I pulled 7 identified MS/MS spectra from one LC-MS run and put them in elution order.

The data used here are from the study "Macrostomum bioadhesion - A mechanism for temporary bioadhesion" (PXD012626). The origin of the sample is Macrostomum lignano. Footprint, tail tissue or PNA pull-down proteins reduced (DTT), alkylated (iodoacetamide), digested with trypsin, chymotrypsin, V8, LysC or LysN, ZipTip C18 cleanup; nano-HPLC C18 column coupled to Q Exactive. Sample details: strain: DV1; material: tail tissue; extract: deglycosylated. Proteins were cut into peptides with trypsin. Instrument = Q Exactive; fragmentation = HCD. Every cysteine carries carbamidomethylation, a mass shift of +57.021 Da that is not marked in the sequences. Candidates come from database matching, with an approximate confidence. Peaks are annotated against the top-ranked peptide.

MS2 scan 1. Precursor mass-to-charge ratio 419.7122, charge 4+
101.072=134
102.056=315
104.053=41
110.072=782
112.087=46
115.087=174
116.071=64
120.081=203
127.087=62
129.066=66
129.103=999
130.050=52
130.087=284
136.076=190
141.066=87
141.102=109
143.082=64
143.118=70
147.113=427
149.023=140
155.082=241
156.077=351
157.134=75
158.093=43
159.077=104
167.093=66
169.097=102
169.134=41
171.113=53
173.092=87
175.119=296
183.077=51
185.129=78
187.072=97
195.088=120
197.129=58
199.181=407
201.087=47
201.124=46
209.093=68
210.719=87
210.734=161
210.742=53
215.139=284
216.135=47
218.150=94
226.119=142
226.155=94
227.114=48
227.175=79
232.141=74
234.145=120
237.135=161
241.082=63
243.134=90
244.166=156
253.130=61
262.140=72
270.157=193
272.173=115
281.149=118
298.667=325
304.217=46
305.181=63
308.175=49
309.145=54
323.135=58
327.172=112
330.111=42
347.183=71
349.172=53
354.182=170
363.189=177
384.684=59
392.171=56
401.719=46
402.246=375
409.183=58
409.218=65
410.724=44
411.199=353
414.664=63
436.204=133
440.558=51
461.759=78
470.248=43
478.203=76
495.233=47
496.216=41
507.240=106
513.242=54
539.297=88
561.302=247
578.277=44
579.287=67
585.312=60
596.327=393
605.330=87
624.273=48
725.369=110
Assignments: [(147.11, "y1 +K"), (218.15, "y2 +A"), (461.76, "y9++"), (308.18, "y9+++"), (237.14, "b2 +VH"), (409.18, "b4 +DG"), (496.22, "b5 +S"), (624.27, "b6 +Q"), (129.10, "y1-H2O"), (130.09, "y1-NH3"), (201.12, "y2-NH3"), (478.20, "b5-H2O"), (101.07, "imm(Q)"), (102.06, "imm(E)"), (110.07, "imm(H)")]
Possible sequences:
  VHDGSQEPATHNALAK selected as M+1 (prob. 0.85)
PTMs: none

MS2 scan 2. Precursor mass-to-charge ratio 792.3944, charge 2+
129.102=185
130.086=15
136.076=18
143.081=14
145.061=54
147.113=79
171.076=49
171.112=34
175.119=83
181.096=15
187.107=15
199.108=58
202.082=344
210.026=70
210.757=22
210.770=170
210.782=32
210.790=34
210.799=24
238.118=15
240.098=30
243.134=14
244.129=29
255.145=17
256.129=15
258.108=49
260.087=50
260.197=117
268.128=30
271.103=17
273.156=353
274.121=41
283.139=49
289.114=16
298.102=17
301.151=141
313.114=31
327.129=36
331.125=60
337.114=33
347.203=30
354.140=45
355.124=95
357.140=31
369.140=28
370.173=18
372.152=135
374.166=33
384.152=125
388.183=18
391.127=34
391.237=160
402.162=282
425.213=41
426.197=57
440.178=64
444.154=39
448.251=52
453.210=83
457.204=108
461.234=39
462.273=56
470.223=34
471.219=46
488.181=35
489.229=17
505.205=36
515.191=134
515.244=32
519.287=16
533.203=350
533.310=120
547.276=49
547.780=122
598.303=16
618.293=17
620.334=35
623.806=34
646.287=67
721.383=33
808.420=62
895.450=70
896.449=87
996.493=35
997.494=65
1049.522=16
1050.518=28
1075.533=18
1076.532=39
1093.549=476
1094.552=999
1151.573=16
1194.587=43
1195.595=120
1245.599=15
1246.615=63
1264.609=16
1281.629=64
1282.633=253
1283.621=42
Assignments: [(175.12, "y1 +R"), (347.20, "y3 +AT"), (448.25, "y4 +T"), (519.29, "y5 +A"), (620.33, "y6 +T"), (721.38, "y7 +T"), (808.42, "y8 +S"), (895.45, "y9 +S"), (996.49, "y10 +T"), (1093.55, "y11 +P"), (547.28, "y11++"), (1194.59, "y12 +T"), (1281.63, "y13 +S"), (145.06, "b2 +SG"), (202.08, "b3 +G"), (301.15, "b4 +V"), (388.18, "b5 +S"), (489.23, "b6 +T"), (1075.53, "y11-H2O"), (1076.53, "y11-NH3"), (1264.61, "y13-NH3"), (283.14, "b4-H2O"), (370.17, "b5-H2O"), (471.22, "b6-H2O"), (273.16, "a4"), (461.23, "a6"), (244.13, "GVS internal"), (547.78, "y11++ isotope"), (896.45, "y9 isotope"), (997.49, "y10 isotope"), (1094.55, "y11 isotope"), (1195.60, "y12 isotope"), (1282.63, "y13 isotope")]
Possible sequences:
  SGGVSTPTSSTTATATR selected as M+2 (prob. 0.99)
PTMs: none

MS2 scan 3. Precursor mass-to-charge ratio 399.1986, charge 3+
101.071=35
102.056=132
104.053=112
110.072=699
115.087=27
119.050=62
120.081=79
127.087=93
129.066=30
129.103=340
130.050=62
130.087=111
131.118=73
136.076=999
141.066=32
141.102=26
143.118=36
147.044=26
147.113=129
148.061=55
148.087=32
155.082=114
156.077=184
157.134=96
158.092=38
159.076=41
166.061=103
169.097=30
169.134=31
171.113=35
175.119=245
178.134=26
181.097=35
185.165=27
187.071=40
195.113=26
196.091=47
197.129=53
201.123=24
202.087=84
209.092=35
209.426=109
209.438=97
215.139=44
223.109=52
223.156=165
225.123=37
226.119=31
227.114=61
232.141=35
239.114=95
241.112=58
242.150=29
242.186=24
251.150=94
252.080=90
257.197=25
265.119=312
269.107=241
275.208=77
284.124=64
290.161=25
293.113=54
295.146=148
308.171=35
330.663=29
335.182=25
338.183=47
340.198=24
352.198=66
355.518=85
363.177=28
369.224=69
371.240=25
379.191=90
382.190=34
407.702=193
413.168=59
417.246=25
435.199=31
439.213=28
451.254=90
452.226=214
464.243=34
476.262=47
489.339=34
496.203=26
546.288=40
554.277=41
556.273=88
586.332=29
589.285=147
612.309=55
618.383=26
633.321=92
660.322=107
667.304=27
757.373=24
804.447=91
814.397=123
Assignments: [(175.12, "y1 +R"), (338.18, "y2 +Y"), (452.23, "y3 +N"), (589.29, "y4 +H"), (295.15, "y4++"), (660.32, "y5 +A"), (330.66, "y5++"), (757.37, "y6 +P"), (379.19, "y6++"), (814.40, "y7 +G"), (407.70, "y7++"), (464.24, "y8++ +I"), (355.52, "y9+++ +H"), (269.11, "b2 +MH"), (382.19, "b3 +I"), (439.21, "b4 +G"), (158.09, "y1-NH3"), (435.20, "y3-NH3"), (241.11, "a2"), (127.09, "GP-CO internal"), (141.10, "PA-CO internal"), (143.12, "IG-CO internal"), (155.08, "GP internal"), (169.10, "PA internal"), (171.11, "IG internal"), (223.16, "HI-CO internal"), (226.12, "GPA internal"), (251.15, "HI internal"), (308.17, "HIG internal"), (363.18, "GPAH internal"), (104.05, "imm(M)"), (110.07, "imm(H)"), (136.08, "imm(Y)")]
Possible sequences:
  MHIGPAHNYR (prob. 0.99)
PTMs: none

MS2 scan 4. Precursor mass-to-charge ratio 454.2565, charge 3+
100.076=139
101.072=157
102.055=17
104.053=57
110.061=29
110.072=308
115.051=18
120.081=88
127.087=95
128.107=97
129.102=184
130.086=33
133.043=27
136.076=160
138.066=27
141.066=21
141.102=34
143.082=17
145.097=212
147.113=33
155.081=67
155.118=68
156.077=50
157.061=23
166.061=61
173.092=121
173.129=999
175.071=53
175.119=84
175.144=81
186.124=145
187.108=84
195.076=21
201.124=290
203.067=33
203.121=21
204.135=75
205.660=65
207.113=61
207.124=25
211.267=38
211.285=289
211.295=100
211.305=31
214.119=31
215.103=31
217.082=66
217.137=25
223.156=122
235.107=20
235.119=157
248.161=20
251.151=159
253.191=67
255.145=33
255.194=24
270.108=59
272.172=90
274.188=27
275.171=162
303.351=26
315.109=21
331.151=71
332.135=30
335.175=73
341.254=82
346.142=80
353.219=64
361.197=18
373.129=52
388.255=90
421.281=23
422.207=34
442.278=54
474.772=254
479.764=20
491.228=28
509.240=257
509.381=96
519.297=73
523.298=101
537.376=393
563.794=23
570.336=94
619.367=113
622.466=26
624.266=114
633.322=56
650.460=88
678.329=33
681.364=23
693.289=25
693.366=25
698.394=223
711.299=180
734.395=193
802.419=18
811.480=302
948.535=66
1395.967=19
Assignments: [(175.12, "y1 +R"), (272.17, "y2 +P"), (442.28, "y4 +GL"), (570.34, "y5 +Q"), (698.39, "y6 +Q"), (811.48, "y7 +L"), (948.54, "y8 +H"), (474.77, "y8++"), (523.30, "y9++ +P"), (201.12, "b2 +TV"), (255.15, "y2-NH3"), (681.36, "y6-NH3"), (173.13, "a2"), (101.07, "imm(Q)"), (110.07, "imm(H)")]
Possible sequences:
  TVNPHLQQGLPR selected as M+1 (prob. 0.99)
PTMs: none

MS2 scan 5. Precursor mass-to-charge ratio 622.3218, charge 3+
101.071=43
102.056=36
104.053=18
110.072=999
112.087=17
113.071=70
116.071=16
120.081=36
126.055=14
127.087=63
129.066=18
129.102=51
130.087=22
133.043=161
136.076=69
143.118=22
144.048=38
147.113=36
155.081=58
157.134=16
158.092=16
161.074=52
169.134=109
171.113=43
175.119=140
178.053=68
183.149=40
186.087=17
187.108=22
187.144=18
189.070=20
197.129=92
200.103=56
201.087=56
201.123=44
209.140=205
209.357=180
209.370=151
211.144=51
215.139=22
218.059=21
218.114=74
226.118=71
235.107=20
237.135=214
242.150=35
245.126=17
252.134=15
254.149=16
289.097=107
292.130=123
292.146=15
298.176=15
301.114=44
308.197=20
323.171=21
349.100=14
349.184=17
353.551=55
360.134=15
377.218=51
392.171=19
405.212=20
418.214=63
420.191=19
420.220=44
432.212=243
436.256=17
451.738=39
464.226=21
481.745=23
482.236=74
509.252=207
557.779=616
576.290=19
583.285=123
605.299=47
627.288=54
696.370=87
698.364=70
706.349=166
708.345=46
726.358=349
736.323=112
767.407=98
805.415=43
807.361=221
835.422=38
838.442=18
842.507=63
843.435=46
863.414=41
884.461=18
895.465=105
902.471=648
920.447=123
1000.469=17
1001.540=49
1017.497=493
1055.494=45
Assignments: [(175.12, "y1 +R"), (605.30, "y7"), (706.35, "y8 +T"), (805.42, "y9 +V"), (902.47, "y10 +P"), (451.74, "y10++"), (1001.54, "y11 +V"), (237.14, "b2 +HV"), (482.24, "b5 +TGS"), (726.36, "b7 +PF"), (863.41, "b8 +H"), (432.21, "b8++"), (481.75, "b9++ +V"), (158.09, "y1-NH3"), (245.13, "y2-NH3"), (884.46, "y10-H2O"), (464.23, "b5-H2O"), (708.35, "b7-H2O"), (209.14, "a2"), (698.36, "a7"), (835.42, "a8"), (186.09, "GGA internal"), (298.18, "PVT internal"), (110.07, "imm(H)"), (112.09, "imm(R-NH3)"), (120.08, "imm(F)")]
Possible sequences:
  HVTGSPFHVPVTGGGATSR selected as M+1 (prob. 0.99)
PTMs: none

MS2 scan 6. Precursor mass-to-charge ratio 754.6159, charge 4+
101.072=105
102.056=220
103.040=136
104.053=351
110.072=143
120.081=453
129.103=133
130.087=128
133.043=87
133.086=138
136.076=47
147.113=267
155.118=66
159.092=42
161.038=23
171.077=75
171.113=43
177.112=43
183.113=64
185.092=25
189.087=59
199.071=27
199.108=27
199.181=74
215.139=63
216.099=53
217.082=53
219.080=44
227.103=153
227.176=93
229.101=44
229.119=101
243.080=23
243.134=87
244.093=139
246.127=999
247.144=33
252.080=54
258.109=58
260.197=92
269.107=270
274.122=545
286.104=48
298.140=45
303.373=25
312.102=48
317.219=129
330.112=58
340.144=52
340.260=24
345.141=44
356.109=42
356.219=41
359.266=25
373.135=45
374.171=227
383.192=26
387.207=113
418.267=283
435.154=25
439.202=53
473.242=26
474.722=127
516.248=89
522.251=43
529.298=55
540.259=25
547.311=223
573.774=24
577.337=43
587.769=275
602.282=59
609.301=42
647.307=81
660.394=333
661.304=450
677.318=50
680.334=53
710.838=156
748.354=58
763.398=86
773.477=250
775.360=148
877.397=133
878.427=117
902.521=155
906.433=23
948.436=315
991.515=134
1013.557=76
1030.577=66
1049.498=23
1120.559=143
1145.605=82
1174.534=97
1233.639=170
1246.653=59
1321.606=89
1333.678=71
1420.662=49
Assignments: [(147.11, "y1 +K"), (260.20, "y2 +I"), (317.22, "y3 +G"), (418.27, "y4 +T"), (547.31, "y5 +E"), (660.39, "y6 +L"), (773.48, "y7 +I"), (902.52, "y8 +E"), (1030.58, "y9 +Q"), (1145.61, "y10 +D"), (1246.65, "y11 +T"), (1333.68, "y12 +S"), (269.11, "b2 +MH"), (340.14, "b3 +A"), (540.26, "b5 +SI"), (677.32, "b6 +H"), (748.35, "b7 +A"), (877.40, "b8 +E"), (439.20, "b8++"), (948.44, "b9 +A"), (474.72, "b9++"), (1174.53, "b11 +PE"), (587.77, "b11++"), (1321.61, "b12 +F"), (661.30, "b12++"), (1420.66, "b13 +V"), (710.84, "b13++"), (775.36, "b14++ +E"), (129.10, "y1-H2O"), (130.09, "y1-NH3"), (529.30, "y5-H2O"), (1013.56, "y9-NH3"), (522.25, "b5-H2O"), (171.08, "ST-H2O internal"), (171.11, "GI internal"), (189.09, "ST internal"), (199.07, "TD-H2O internal"), (199.11, "PE-CO internal"), (199.18, "IL-CO internal"), (215.14, "EI-CO internal"), (216.10, "DQ-CO internal"), (217.08, "TD internal"), (219.08, "MS internal"), (227.10, "PE internal"), (227.18, "IL internal"), (229.12, "VE internal"), (243.13, "EI internal"), (244.09, "DQ internal"), (247.14, "FV internal"), (258.11, "QE internal"), (298.14, "EAP internal"), (345.14, "TDQ internal"), (356.22, "EIL internal"), (373.14, "DQE internal"), (374.17, "PEF internal"), (435.15, "MSTD internal"), (473.24, "PEFV internal"), (602.28, "PEFVE internal"), (101.07, "imm(Q)"), (102.06, "imm(E)"), (104.05, "imm(M)"), (110.07, "imm(H)"), (120.08, "imm(F)")]
Possible sequences:
  MHASIHAEAPEFVEMSTDQEILETGIK selected as M+2 (prob. 0.99)
PTMs: none

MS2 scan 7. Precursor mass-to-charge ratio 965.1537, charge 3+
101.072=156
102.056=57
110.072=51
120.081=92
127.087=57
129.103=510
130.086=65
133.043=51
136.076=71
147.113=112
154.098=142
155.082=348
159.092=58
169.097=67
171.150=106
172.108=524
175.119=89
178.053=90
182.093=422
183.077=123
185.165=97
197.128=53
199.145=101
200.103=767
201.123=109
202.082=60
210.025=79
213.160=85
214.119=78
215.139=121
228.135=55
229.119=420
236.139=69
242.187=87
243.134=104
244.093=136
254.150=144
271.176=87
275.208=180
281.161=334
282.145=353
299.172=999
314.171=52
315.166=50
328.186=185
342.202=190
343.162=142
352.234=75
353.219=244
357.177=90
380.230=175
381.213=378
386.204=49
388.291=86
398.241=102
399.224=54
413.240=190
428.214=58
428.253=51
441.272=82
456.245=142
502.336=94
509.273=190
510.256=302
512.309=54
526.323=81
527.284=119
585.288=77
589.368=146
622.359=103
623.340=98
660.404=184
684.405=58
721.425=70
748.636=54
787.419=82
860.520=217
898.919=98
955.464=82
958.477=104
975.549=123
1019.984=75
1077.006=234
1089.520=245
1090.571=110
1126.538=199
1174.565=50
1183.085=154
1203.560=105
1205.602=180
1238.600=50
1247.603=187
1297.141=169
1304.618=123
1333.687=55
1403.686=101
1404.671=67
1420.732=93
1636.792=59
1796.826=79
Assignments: [(147.11, "y1 +K"), (275.21, "y2 +K"), (388.29, "y3 +L"), (502.34, "y4 +N"), (589.37, "y5 +S"), (660.40, "y6 +A"), (860.52, "y8 +SI"), (975.55, "y9 +D"), (1090.57, "y10 +D"), (1205.60, "y11 +D"), (1333.69, "y12 +K"), (1420.73, "y13 +S"), (1636.79, "y15 +SE"), (1796.83, "y16 +C"), (898.92, "y16++"), (955.46, "y17++ +I"), (1019.98, "y18++ +E"), (1077.01, "y19++ +N"), (1126.54, "y20++ +V"), (1183.09, "y21++ +I"), (1247.60, "y22++ +E"), (1297.14, "y23++ +V"), (200.10, "b2 +QA"), (299.17, "b3 +V"), (398.24, "b4 +V"), (527.28, "b5 +E"), (129.10, "y1-H2O"), (130.09, "y1-NH3"), (1174.57, "y21-NH3++"), (182.09, "b2-H2O"), (183.08, "b2-NH3"), (281.16, "b3-H2O"), (282.15, "b3-NH3"), (380.23, "b4-H2O"), (381.21, "b4-NH3"), (509.27, "b5-H2O"), (510.26, "b5-NH3"), (622.36, "b6-H2O"), (623.34, "b6-NH3"), (721.43, "b7-H2O"), (1238.60, "b11-NH3"), (101.07, "a1"), (172.11, "a2"), (271.18, "a3"), (958.48, "parent-H2O+++"), (171.15, "VV-CO internal"), (185.17, "IV-CO internal"), (199.15, "VV internal"), (201.12, "SI internal"), (202.08, "SN internal"), (213.16, "IV internal"), (214.12, "VN internal"), (215.14, "EI-CO internal"), (228.14, "NL internal"), (229.12, "VE internal"), (242.19, "LK internal"), (243.13, "EI internal"), (244.09, "NE internal"), (315.17, "SNL internal"), (328.19, "VVE internal"), (342.20, "VEI internal"), (343.16, "VNE internal"), (357.18, "NEI internal"), (386.20, "IASN internal"), (399.22, "AVVE internal"), (441.27, "VVEI internal"), (456.25, "EIVN internal"), (102.06, "imm(E)"), (133.04, "imm(C(cam))")]
Possible sequences:
  QAVVEIVNEICSESKDDDSIASNLKK selected as M+2 (prob. 0.99)
PTMs: only the fixed ones